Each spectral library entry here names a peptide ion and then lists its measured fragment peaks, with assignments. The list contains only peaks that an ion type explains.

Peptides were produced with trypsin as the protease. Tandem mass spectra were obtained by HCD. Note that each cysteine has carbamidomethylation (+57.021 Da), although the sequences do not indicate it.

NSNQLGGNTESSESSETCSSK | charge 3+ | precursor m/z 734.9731
(202.082 47) b2+
(234.145 20) y2+
(316.125 15) b3+
(321.176 36) y3+
(330.140 17) SNQ internal
(443.182 14) y8++
(444.181 35) b4+
(481.206 34) y4+
(557.267 46) b5+
(582.254 52) y5+
(594.736 15) y11++
(711.296 27) y6+
(728.967 29) prec-H2O+++
(729.297 46) prec-NH3+++
(798.328 57) y7+
(885.359 100) y8+
(996.397 15) y9-H2O+
(1014.399 34) y9+
(1101.433 32) y10+
(1188.468 63) y11+
(1317.509 14) y12+
Confidence: 99%

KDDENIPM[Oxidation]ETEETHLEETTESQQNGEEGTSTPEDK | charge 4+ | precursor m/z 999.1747
(216.098 8) SQ internal
(262.139 18) y2+
(342.129 9) b3-NH3+
(488.234 100) y4+
(585.211 7) b5-NH3+
(589.281 16) y5+
(602.242 5) b5+
(676.313 13) y6+
(687.331 9) a6+
(715.324 30) b6+
(777.363 7) y7+
(834.383 31) y8+
(911.056 9) b23+++
(963.424 21) y9+
(994.663 8) prec-H2O++++
(994.919 27) prec-NH3++++
(995.170 40) prec-NH3++++ M+1
(1028.931 6) b17++
(1054.105 6) b27+++
(1079.460 9) b18++
(1092.467 9) y10+
(1129.984 7) b19++
(1130.477 12) b19++ M+1
(1149.490 16) y11+
(1169.495 5) b31+++
(1185.991 6) b20-NH3++
(1194.502 21) b20++
(1229.014 5) b21-H2O++
(1238.014 9) b21++
(1246.511 6) y12-NH3+
(1263.529 12) y12+
(1302.047 11) b22++
(1366.074 8) b23++
(1391.576 5) y13+
(1392.579 7) y13+ M+1
Confidence: 99%